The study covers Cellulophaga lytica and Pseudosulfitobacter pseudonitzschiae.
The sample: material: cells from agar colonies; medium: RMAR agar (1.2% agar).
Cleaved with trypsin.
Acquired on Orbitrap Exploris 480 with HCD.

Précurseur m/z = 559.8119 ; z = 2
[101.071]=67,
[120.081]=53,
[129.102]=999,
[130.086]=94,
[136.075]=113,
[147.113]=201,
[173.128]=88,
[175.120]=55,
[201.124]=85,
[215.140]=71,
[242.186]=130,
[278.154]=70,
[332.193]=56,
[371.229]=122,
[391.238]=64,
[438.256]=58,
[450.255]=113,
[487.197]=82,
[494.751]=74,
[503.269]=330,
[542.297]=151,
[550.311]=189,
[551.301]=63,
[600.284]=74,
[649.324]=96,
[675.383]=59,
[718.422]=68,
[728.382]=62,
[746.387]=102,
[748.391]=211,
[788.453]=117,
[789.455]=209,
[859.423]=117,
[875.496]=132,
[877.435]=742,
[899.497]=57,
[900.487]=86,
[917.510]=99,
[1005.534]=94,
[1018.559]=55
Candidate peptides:
#1 LKEVEELMK [99%]
Monoisotopic mass: 1117.6053 Da | Mass error: +3.5 ppm | Cleavages seen: 7 of 8 | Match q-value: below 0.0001 | Protein match: P-type Zn(2+) transporter (Celly_2788, F0RB28) | Species: Cellulophaga lytica | Measured neutral mass: 1117.609 Da
Interpreted peaks: y(1)-H2O+ (129.102); y(1)-NH3+ (130.086); y(1)+ (147.113); b(2)+ (242.186); y(2)+ (278.154); b(3)+ (371.229); y(3)+ (391.238); y(8)-NH3++ (494.751); y(8)++ (503.269); prec-NH3++ (551.301); y(5)+ (649.324); b(6)+ (728.382); y(6)+ (748.391); y(7)-H2O+ (859.423); y(7)+ (877.435); y(8)+ (1005.534)